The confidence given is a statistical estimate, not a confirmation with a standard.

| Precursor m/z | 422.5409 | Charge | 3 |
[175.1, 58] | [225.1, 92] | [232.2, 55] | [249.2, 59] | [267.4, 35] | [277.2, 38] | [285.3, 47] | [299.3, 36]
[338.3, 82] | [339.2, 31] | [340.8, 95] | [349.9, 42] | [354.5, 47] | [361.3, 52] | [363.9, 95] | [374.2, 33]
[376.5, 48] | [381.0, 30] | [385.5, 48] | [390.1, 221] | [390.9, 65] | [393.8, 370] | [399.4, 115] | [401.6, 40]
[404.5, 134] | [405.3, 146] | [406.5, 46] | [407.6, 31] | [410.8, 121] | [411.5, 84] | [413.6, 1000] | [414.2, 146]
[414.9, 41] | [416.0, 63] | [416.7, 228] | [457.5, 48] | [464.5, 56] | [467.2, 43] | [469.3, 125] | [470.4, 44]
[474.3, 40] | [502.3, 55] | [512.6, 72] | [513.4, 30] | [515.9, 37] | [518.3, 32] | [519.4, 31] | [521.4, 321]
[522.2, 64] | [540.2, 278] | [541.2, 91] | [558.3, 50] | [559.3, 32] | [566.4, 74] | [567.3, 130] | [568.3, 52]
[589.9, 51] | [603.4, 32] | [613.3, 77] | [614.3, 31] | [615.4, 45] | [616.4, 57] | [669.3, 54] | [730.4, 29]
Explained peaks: 175.1 = y1 +R | 338.3 = y2 +Y | 469.3 = y3 +M | 540.2 = y4 +A | 669.3 = y5 +E | 521.4 = y8^2 +KPF | 393.8 = y9^3 +H | 225.1 = b2 +SH | 363.9 = b6^2 | 399.4 = b7^2 +A | 416.7 = prec-H2O^3 | 470.4 = y3 iso1 | 541.2 = y4 iso1
First choice: SHKPFEAMYR
Estimated confidence: firm
Runners-up: -
Modifications: none
Calculated mass: 1264.6023 Da
Explained intensity: 33%
Cleavages seen: 7 of 9
Neutral mass: 1264.601 Da

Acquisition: The sample comes from Magallana gigas. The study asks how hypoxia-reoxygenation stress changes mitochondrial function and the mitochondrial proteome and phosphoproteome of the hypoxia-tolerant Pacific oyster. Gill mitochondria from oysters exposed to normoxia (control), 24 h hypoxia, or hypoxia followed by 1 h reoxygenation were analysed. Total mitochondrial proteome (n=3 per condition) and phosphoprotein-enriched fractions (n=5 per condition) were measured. Experimental condition: material: gill mitochondria; extract: phosphoprotein-enriched mitochondrial proteins. The digest was prepared with trypsin. MS2 resolution: low (0.5 m/z tolerance).